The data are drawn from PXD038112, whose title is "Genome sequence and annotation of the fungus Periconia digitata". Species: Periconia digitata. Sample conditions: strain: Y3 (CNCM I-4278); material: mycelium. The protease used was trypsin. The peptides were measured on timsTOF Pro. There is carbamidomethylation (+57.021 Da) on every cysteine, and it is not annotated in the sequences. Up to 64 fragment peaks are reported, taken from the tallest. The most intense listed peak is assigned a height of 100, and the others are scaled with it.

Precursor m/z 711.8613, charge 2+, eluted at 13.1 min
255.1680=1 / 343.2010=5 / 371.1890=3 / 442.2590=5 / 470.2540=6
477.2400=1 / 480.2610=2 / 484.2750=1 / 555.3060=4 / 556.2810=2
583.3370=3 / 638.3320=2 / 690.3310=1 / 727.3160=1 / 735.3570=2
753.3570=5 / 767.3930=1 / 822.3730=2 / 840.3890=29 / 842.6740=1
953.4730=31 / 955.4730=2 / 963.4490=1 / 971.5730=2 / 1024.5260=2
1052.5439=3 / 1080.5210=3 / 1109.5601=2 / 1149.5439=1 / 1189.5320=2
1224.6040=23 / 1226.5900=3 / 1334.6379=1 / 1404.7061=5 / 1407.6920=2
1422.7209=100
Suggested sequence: VVDGVISDSAHPAR, very strong, 99%
Modifications: none; Calculated mass: 1421.7263 Da; Precursor mass error: -12.8 ppm; Explained intensity: 76%; Bond coverage: 8 of 13; Species: Periconia digitata; Order taken from the database: V1-D3, S9-A10, P12-R14
Ion assignments:
ion	m/z
y4	480.2610
y6	638.3320
y7	753.3570
y8	840.3890
y9	953.4730
y9^2+	477.2400
y10	1052.5439
y11	1109.5601
b4	371.1890
b5	470.2540
b6	583.3370
b11	1080.5210
y8-H2O	822.3730
b8-H2O	767.3930
a5	442.2590
p	1422.7209